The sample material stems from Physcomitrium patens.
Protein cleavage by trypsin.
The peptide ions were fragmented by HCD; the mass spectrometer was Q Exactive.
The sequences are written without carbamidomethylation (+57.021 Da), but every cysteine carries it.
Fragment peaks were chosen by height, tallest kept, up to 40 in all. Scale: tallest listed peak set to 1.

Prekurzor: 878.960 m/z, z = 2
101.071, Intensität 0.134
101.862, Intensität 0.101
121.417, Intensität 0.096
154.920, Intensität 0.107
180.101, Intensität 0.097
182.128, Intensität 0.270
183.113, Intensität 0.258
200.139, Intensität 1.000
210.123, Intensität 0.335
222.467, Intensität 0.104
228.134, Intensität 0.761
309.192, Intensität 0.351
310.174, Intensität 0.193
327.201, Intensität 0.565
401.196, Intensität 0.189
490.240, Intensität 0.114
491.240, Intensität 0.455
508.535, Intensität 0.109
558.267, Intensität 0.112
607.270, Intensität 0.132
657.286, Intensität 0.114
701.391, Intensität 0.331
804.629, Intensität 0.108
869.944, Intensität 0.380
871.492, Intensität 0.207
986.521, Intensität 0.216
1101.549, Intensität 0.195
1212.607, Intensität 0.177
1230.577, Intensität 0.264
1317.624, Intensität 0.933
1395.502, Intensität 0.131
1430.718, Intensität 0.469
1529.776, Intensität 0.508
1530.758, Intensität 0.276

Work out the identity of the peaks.
701.391 (y(7)) | 871.492 (y(9) +GI) | 986.521 (y(10) +D) | 1101.549 (y(11) +D) | 1317.624 (y(13) +SE) | 1430.718 (y(14) +I) | 1529.776 (y(15) +V) | 228.134 (b(2) +QV) | 327.201 (b(3) +V) | 1212.607 (b(11)) | 210.123 (b(2)-H2O) | 309.192 (b(3)-H2O) | 310.174 (b(3)-NH3) | 101.071 (a(1)) | 200.139 (a(2)) | 869.944 (precursor-H2O++)

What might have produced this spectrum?
1) QVVISEDDGIRPGTSLA - 99%

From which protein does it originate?
acetyl-CoA C-acyltransferase (LOC112287303, A9SD50), residues 253 to 269.

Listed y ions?
y7, y9, y10, y11, y13, y14 and y15.

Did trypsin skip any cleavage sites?
No site was missed.

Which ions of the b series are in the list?
b2, b3 and b11.